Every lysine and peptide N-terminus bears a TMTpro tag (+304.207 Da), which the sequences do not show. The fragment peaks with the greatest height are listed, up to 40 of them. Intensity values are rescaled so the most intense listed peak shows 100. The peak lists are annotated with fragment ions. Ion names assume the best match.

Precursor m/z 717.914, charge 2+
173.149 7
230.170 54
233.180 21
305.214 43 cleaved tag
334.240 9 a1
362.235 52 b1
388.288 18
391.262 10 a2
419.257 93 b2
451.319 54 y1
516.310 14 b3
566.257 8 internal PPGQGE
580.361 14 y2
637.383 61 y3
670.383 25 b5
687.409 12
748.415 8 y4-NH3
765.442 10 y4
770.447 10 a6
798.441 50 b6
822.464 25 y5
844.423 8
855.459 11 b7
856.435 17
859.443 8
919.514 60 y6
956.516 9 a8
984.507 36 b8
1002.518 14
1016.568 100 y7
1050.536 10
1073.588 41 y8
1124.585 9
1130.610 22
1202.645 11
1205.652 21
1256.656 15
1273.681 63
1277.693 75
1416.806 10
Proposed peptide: GGPPGQGEK
How sure: almost certain
Next best: none
Mods: only the fixed ones
Formula: C50[13C]14H105N13[15N]4O19
Monoisotopic mass: 1433.8124 Da
Explained intensity: 65%
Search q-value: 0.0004
Organism: Mus musculus
Precursor neutral mass: 1433.813 Da
Residues the ladder does not order: none

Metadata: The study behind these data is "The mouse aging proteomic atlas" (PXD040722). Sample origin: Mus musculus. Sample details: strain: C57BL/6J; genotype: wild type; mixed in run: ages 6, 15, 24 and 30 months. Cleavage enzyme: trypsin. Note that the instrument was Orbitrap Fusion Lumos.